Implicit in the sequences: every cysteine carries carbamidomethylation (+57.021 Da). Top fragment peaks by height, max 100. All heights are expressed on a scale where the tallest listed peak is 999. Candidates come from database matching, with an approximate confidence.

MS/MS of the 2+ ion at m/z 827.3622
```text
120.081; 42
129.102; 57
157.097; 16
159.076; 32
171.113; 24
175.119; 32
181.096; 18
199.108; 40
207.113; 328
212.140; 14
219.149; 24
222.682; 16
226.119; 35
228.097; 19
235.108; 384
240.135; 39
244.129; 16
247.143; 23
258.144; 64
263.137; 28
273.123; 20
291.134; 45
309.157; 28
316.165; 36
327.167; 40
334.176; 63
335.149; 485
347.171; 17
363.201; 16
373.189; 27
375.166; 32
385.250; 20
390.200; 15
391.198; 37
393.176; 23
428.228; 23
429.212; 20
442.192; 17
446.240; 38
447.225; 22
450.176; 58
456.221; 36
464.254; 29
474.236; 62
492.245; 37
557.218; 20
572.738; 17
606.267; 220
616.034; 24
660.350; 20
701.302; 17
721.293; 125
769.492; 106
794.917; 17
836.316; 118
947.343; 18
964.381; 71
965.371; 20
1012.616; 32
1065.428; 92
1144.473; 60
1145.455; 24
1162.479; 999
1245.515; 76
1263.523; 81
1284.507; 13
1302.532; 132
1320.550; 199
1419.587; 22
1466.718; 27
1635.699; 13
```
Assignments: 175.119 = y1 +R; 335.149 = y2 +C; 450.176 = y3 +D; 606.267 = y5 +GV; 721.293 = y6 +D; 836.316 = y7 +D; 964.381 = y8 +Q; 1065.428 = y9 +T; 1162.479 = y10 +P; 1263.523 = y11 +T; 1320.550 = y12 +G; 235.108 = b2 +SF; 334.176 = b3 +V; 391.198 = b4 +G; 492.245 = b5 +T; 1144.473 = y10-H2O; 1145.455 = y10-NH3; 572.738 = y10-H2O²⁺; 1245.515 = y11-H2O; 701.302 = y13-H2O²⁺; 316.165 = b3-H2O; 373.189 = b4-H2O; 474.236 = b5-H2O; 207.113 = a2; 363.201 = a4; 464.254 = a5; 129.102 = int VG-CO; 157.097 = int VG; 159.076 = int GT; 171.113 = int TP-CO; 181.096 = int TP-H2O; 199.108 = int TP; 219.149 = int FV-CO; 240.135 = int VGT-H2O; 247.143 = int FV; 258.144 = int VGT; 309.157 = int PTQ-H2O; 327.167 = int PTQ; 442.192 = int PTQD; 557.218 = int PTQDD; 120.081 = Imm-F
Peptide matches:
#1 SFVGTPTQDDGVDCR (99%)
Formula: C67H104N20O27S | Calculated monoisotopic mass: 1652.7100 Da | Mass error: -0.1 ppm | Backbone bonds with an ion: 12 of 14 | Neutral mass: 1652.710 Da

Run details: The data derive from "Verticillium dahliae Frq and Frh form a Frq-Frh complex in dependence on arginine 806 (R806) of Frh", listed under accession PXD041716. Taxon: Verticillium dahliae JR2. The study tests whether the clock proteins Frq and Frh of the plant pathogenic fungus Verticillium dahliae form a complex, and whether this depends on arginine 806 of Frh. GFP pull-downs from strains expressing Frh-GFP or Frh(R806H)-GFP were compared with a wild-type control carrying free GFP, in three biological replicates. The sample: strain: JR2; material: mycelium; medium: simulated xylem medium; time: 2 days; extract: GFP pull-down eluate. Protease: trypsin. Acquisition instrument: Q Exactive HF. Processing: isotope clusters collapsed and converted to charge 1; other peaks left as measured.